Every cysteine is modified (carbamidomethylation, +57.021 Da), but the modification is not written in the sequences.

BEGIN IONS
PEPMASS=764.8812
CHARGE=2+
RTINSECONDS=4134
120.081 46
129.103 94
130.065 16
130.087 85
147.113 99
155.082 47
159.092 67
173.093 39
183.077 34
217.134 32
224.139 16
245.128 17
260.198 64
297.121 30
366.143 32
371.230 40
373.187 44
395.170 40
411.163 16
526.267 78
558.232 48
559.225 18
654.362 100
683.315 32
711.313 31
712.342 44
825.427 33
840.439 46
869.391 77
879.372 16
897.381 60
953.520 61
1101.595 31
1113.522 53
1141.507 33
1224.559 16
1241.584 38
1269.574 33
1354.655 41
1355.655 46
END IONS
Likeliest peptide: EANNFLWPFQLK plus a sodium ion in place of a proton (+21.982 Da), site not determined, 0.40
Fragment ions:
y1+: 147.113
y1-H2O+: 129.103
y1-NH3+: 130.087
a7+: 869.391
imm(W): 159.092
y2+: 260.198
b7+: 897.381
a9+: 1113.522
imm(F): 120.081
internal PFQ: 373.187
y3-NH3+: 371.230
b9+: 1141.507
b10+: 1269.574
a6+: 683.315
b6+: 711.313
b7-H2O+: 879.372

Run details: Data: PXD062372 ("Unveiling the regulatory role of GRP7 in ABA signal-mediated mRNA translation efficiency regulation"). Origin (species): Arabidopsis thaliana. The sample: material: seedlings, 3 days old; strain: Col-0; genotype: pACTIN2::FLAG-eL18y transgenic; extract: anti-FLAG immunoprecipitate; method: in-gel digest, nanoLC-MS/MS Q Exactive. For digestion, trypsin was used. Frag. method: HCD.